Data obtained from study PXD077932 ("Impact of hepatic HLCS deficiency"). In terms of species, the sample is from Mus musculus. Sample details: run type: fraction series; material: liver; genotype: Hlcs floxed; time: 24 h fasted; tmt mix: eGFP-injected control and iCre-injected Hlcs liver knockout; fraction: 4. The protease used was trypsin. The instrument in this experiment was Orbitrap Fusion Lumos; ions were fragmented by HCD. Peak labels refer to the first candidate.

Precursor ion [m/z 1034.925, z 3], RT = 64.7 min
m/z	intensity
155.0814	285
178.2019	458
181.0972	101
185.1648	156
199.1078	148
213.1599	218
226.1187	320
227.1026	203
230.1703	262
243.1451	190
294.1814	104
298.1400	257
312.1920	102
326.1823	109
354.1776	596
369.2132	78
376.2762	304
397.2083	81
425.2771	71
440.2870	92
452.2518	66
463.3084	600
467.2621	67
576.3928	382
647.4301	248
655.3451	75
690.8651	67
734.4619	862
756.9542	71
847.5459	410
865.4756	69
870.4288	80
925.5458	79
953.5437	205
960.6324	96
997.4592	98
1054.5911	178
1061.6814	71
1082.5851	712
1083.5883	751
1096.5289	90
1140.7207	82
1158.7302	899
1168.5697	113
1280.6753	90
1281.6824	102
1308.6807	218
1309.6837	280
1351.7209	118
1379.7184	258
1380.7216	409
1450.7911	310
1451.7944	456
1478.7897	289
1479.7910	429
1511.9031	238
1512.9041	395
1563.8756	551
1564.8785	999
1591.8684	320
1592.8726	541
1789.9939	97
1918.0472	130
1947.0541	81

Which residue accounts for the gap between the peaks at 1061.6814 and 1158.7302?
Spacing 97.0488 -> proline (P), residue mass 97.0528.

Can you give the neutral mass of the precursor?
Applying (m/z − 1.00728) × 3 yields 3101.753 Da.

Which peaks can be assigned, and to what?
y_1 = 376.2762, y_2 = 463.3084, y_3 = 576.3928, y_4 = 647.4301, y_5 = 734.4619, y_6 = 847.5459, y_7 = 960.6324, y_8 = 1061.6814, y_9 = 1158.7302, y_13 = 1511.9031, b_2 = 213.1599, b_4 = 440.2870, b_8 = 953.5437, b_9 = 1082.5851, b_11 = 1308.6807, b_12 = 1379.7184, b_13 = 1478.7897, b_14 = 1591.8684, y_9-H2O = 1140.7207, a_2 = 185.1648, a_8 = 925.5458, a_9 = 1054.5911, a_12 = 1351.7209, a_13 = 1450.7911, a_14 = 1563.8756, int PGA = 226.1187, int PTL-H2O = 294.1814, int PEA = 298.1400, int PTL = 312.1920, int PGAQ = 354.1776, int PEAV = 397.2083, int PTLI = 425.2771, intact tag = 230.1703, b_9 M+1 = 1083.5883, b_11 M+1 = 1309.6837, b_12 M+1 = 1380.7216, a_13 M+1 = 1451.7944, b_13 M+1 = 1479.7910, y_13 M+1 = 1512.9041, a_14 M+1 = 1564.8785, b_14 M+1 = 1592.8726

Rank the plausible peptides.
VLVQVREEEPEAVLPGAQPTLISAISK[+229.1629], probability 99%

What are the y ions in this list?
y1, y2, y3, y4, y5, y6, y7, y8, y9 and y13.

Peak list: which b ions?
b2, b4, b8, b9, b11, b12, b13 and b14.

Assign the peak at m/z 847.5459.
mz=847.5459; ion=y_6; description=the last 6 residues (ISAISK), charge 1+